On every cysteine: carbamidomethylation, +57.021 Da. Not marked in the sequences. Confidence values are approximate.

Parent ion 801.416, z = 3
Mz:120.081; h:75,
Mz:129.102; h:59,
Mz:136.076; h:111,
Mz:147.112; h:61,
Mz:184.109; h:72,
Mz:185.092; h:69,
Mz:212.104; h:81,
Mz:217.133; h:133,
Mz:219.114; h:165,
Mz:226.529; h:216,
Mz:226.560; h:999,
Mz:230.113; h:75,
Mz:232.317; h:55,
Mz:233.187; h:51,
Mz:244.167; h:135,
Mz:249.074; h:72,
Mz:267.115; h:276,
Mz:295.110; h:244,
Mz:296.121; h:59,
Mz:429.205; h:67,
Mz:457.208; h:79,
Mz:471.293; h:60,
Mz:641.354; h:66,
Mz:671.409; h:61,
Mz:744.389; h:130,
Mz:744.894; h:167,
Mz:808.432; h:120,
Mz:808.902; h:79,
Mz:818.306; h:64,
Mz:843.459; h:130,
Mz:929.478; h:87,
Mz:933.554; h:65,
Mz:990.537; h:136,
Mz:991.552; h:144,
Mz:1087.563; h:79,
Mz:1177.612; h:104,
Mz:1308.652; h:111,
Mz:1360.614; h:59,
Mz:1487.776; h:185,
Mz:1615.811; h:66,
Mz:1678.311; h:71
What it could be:
#1 QTPFALEGAPEGTLFSINRPEK	fairly high, 90%
Mods: none; Molecular formula: C108H168N28O34; Share of listed intensity explained: 28%; Bond coverage: 7 of 21; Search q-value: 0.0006; Precursor neutral mass: 2401.226 Da; Order taken from the database: Q1-T2, P3-A5, L6-E7, G8-A9, P10-L14, S16-E21
Labelled peaks:
Mz:120.081; h:75; label:imm. F,
Mz:129.102; h:59; label:y(1)-18,
Mz:136.076; h:111; label:unknown,
Mz:147.112; h:61; label:y(1),
Mz:184.109; h:72; label:unknown,
Mz:185.092; h:69; label:unknown,
Mz:212.104; h:81; label:b(2)-18,
Mz:217.133; h:133; label:unknown,
Mz:219.114; h:165; label:unknown,
Mz:226.529; h:216; label:unknown,
Mz:226.560; h:999; label:unknown,
Mz:230.113; h:75; label:b(2),
Mz:232.317; h:55; label:unknown,
Mz:233.187; h:51; label:unknown,
Mz:244.167; h:135; label:unknown,
Mz:249.074; h:72; label:unknown,
Mz:267.115; h:276; label:unknown,
Mz:295.110; h:244; label:unknown,
Mz:296.121; h:59; label:unknown,
Mz:429.205; h:67; label:unknown,
Mz:457.208; h:79; label:b(4)-17,
Mz:471.293; h:60; label:unknown,
Mz:641.354; h:66; label:unknown,
Mz:671.409; h:61; label:unknown,
Mz:744.389; h:130; label:y(13)^2,
Mz:744.894; h:167; label:y(13)^2 iso1,
Mz:808.432; h:120; label:y(15)^2,
Mz:808.902; h:79; label:unknown,
Mz:818.306; h:64; label:unknown,
Mz:843.459; h:130; label:y(7),
Mz:929.478; h:87; label:y(17)^2,
Mz:933.554; h:65; label:unknown,
Mz:990.537; h:136; label:y(8),
Mz:991.552; h:144; label:unknown,
Mz:1087.563; h:79; label:unknown,
Mz:1177.612; h:104; label:unknown,
Mz:1308.652; h:111; label:unknown,
Mz:1360.614; h:59; label:unknown,
Mz:1487.776; h:185; label:y(13),
Mz:1615.811; h:66; label:y(15),
Mz:1678.311; h:71; label:unknown

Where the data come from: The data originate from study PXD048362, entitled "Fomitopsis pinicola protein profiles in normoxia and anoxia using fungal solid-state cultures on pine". Derived from Fomitopsis pinicola. The sample was digested using trypsin. Spectra from Orbitrap Exploris 480.